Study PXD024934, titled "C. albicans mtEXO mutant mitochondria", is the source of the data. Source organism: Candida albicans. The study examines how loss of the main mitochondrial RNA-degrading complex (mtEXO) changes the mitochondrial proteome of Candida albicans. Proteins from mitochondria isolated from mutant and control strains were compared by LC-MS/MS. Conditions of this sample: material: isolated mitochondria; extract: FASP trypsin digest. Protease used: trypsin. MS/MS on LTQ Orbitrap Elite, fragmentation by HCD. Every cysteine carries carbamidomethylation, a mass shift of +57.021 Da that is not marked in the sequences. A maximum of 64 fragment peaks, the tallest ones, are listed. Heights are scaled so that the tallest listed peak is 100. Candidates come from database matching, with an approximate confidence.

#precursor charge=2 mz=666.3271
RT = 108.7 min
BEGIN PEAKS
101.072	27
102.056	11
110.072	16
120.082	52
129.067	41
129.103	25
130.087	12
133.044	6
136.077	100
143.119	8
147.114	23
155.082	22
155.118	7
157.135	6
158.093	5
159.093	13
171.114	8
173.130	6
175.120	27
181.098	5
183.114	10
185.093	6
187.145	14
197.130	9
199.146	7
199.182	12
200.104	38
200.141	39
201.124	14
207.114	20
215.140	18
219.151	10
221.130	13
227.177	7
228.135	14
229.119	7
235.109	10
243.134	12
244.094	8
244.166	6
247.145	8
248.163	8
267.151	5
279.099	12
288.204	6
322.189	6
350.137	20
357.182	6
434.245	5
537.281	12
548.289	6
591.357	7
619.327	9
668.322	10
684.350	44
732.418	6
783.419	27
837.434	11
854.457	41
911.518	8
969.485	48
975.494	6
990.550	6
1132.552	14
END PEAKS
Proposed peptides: {"GAAYN(+0.98)AVFNTFR": "very high, 99%"}
Monoisotopic mass: 1330.6306 Da
Matched intensity: 57%
Bonds covered: 9 of 11
Measured neutral mass: 1330.640 Da
Residues whose order the peaks leave open: G1-A2, N9-T10
Ions assigned:
a(2): 101.072
imm F: 120.082
b(2): 129.067
imm Y: 136.077
int(AV-CO): 143.119
y(1)-NH3: 158.093
int(AV): 171.114
y(1): 175.120
b(3): 200.104
int(AY-CO): 207.114
int(VF-CO): 219.151
int(AY): 235.109
int(VF): 247.145
int(YN(+0.98)): 279.099
y(2): 322.189
int(AYN(+0.98)): 350.137
y(4): 537.281
y(5): 684.350
y(6): 783.419
y(7)-NH3: 837.434
y(7): 854.457
y(8): 969.485
y(9): 1132.552